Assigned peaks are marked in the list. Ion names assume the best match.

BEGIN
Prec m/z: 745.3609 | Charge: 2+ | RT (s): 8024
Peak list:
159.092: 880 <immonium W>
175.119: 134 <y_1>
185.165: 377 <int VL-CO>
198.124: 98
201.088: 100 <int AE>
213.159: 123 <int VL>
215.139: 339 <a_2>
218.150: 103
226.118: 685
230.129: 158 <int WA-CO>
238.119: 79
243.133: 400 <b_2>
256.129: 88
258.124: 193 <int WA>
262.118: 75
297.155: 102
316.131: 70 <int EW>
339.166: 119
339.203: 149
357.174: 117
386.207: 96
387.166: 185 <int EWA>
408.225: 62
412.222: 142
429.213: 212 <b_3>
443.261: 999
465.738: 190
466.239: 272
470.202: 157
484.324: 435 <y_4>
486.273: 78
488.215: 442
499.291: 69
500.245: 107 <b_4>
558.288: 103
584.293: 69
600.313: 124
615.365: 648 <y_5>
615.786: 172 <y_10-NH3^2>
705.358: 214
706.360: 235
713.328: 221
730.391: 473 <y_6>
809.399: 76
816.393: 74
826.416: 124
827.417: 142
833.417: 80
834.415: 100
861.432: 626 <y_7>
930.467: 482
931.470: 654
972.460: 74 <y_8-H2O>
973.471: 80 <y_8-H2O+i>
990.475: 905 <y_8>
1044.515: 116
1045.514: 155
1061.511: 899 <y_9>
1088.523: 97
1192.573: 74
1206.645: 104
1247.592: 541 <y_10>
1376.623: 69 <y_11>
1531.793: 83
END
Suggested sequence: IEWAEMDMPVLR (99%)
Elemental formula: C66H104N16O19S2; Theoretical neutral mass: 1488.7105 Da; Mass error: -2.2 ppm; Explained intensity: 52%; Backbone bonds with an ion: 9 of 11; Source protein: Adenosylhomocysteinase (ahcY, O67240); Precursor neutral mass: 1488.707 Da

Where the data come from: Species sampled: Aquifex aeolicus. The sample: strain: VF5; material: cells; medium: SME mineral medium with thiosulfate under H2/CO2; time: late exponential phase; extract: total protein extract (5% SDS), S-Trap digestion. For digestion, trypsin was used. For these measurements the instrument was Q Exactive and fragmentation was done by HCD.